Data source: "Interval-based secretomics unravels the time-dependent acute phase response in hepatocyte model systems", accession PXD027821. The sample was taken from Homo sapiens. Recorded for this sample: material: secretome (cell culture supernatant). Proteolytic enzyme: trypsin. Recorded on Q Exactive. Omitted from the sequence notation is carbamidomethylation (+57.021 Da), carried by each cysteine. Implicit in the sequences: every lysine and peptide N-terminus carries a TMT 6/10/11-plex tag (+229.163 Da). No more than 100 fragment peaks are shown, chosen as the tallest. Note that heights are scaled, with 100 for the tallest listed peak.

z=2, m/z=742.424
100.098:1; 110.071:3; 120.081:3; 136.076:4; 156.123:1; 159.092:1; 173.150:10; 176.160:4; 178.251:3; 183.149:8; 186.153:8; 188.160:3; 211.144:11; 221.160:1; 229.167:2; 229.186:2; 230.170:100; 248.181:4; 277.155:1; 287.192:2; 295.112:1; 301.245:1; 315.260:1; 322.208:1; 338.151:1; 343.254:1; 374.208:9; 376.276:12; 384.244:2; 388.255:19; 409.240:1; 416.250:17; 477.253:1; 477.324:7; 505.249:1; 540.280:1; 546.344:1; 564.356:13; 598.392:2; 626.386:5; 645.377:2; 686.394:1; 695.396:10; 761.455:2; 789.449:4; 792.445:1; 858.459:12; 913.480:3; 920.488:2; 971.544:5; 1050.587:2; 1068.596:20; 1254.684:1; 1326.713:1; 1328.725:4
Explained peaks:
y1 +K: 376.276
y2 +T: 477.324
y3 +S: 564.356
y4 +M: 695.396
y5 +Y: 858.459
y6 +L: 971.544
y7 +P: 1068.596
b1 +W: 416.250
b3 +PL: 626.386
b4 +Y: 789.449
b5 +M: 920.488
y3-18: 546.344
y7-18: 1050.587
a1: 388.255
a3: 598.392
a4: 761.455
internal PLY: 374.208
internal PLYM: 505.249
immonium Y: 136.076
immonium W: 159.092
tag ion: 230.170
Top candidate: WPLYMSTK [high, 99%]
Matched intensity: 72%
From protein: Isocitrate dehydrogenase [NADP], mitochondrial (IDH2, P48735)
Residues: 244-251
Neutral mass: 1482.833 Da